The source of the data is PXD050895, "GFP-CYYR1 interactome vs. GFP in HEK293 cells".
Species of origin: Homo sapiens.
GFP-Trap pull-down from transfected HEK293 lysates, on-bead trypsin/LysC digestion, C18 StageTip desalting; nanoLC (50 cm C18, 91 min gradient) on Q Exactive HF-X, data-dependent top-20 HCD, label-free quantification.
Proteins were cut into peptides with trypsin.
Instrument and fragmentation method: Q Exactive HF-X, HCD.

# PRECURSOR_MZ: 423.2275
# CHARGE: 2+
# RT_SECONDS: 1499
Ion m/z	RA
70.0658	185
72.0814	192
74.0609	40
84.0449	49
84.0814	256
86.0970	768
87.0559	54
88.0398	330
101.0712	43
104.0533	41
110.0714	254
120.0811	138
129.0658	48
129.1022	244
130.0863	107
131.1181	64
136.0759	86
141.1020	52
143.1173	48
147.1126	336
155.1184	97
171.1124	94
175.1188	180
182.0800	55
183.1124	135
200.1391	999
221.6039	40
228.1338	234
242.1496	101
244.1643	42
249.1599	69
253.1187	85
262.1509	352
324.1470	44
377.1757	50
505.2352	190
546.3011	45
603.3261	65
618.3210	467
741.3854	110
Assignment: LNYNPPK [90%]
Modified residues: none
Chemical formula: C39H60N10O11
Precursor error: -4.6 ppm
Intensity explained: 58%
Bonds covered: 4 of 6
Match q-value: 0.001
Species: Homo sapiens
Precursor neutral mass: 844.440 Da
Order not fixed by the main ion series: L1-N2, Y3-N4
Annotated peaks: 70.0658 is imm P; 84.0814 is imm K-NH3; 86.0970 is imm L/I; 87.0559 is imm N; 129.1022 is y1-H2O; 130.0863 is y1-NH3; 136.0759 is imm Y; 147.1126 is y1; 200.1391 is a2; 228.1338 is b2; 244.1643 is y2; 505.2352 is b4; 618.3210 is y5